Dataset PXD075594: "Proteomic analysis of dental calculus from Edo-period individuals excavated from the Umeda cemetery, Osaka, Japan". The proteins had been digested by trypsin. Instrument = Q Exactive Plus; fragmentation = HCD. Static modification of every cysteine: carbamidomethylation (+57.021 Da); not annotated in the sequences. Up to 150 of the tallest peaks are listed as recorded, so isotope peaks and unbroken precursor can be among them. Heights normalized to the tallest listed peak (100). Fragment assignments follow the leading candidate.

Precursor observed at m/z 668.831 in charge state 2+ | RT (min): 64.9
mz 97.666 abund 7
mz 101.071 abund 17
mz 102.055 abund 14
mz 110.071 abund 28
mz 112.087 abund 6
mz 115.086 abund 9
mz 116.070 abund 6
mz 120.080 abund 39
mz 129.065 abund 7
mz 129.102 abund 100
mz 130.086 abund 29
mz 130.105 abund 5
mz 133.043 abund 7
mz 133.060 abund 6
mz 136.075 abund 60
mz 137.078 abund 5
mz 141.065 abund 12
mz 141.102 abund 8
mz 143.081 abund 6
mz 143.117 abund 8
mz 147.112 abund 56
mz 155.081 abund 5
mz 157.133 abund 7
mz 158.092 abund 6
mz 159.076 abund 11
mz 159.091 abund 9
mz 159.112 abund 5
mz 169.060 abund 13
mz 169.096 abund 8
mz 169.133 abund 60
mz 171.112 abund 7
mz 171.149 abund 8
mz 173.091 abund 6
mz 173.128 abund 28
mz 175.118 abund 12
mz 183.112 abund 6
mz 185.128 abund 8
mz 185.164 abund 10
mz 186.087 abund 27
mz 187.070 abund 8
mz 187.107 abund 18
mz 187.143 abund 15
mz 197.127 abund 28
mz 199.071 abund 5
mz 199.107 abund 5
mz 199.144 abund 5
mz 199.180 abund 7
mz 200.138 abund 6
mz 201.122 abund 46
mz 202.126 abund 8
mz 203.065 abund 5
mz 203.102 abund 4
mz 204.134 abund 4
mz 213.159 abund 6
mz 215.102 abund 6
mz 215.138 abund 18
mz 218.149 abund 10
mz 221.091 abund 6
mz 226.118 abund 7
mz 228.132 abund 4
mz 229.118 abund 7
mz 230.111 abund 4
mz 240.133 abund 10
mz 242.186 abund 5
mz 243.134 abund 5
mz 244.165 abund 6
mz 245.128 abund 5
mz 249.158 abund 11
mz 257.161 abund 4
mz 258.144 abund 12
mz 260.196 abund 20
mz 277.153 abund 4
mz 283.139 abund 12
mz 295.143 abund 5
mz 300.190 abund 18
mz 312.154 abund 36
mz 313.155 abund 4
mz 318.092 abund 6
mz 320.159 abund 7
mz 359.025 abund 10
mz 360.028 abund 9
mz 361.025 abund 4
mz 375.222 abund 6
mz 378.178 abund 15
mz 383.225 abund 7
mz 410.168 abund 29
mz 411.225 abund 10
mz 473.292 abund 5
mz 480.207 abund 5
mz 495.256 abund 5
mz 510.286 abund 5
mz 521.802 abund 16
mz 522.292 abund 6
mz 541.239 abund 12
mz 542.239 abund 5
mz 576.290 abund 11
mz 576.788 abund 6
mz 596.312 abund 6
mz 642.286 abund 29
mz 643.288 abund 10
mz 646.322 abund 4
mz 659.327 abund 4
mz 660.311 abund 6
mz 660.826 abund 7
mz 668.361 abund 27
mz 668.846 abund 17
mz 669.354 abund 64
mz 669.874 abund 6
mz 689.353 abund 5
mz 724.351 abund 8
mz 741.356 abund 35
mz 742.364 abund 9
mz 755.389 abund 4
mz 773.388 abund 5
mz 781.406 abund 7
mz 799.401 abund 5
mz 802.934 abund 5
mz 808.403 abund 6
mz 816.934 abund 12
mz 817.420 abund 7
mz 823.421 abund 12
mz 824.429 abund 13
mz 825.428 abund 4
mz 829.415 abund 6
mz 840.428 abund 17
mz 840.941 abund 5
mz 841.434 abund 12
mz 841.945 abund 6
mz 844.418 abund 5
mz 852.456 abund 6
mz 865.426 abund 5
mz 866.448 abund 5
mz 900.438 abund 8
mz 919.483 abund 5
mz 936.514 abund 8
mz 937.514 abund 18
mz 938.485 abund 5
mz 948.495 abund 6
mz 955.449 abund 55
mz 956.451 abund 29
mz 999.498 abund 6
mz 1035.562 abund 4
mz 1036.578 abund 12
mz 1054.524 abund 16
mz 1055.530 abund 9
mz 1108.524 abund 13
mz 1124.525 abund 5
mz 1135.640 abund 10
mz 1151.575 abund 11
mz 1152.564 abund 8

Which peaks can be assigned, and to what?
147.11 y(1) +K
218.15 y(2) +A
378.18 y(3) +C
541.24 y(4) +Y
642.29 y(5) +T
741.36 y(6) +V
840.43 y(7) +V
955.45 y(8) +D
1054.52 y(9) +V
1151.58 y(10) +P
576.29 y(10)++
186.09 b(2) +AN
283.14 b(3) +P
129.10 y(1)-H2O
130.09 y(1)-NH3
200.14 y(2)-H2O
201.12 y(2)-NH3
169.06 b(2)-NH3
480.21 b(5)-NH3
158.09 a(2)
660.31 p-NH3++
300.19 internal VVT
312.15 internal PVD
411.23 internal PVDV
510.29 internal PVDVV
133.04 imm. C(cam)
136.08 imm. Y
130.11 y(1)-H2O isotope
137.08 imm. Y isotope
202.13 y(2)-NH3 isotope
313.16 internal PVD isotope
542.24 y(4) isotope
576.79 y(10)++ isotope
643.29 y(5) isotope
742.36 y(6) isotope
841.43 y(7) isotope
956.45 y(8) isotope
1055.53 y(9) isotope

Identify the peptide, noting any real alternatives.
ANPVDVVTYCAK - 99%

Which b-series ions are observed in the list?
b2 and b3.

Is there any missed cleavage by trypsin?
The peptide contains none.

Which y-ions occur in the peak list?
y1, y2, y3, y4, y5, y6, y7, y8, y9 and y10.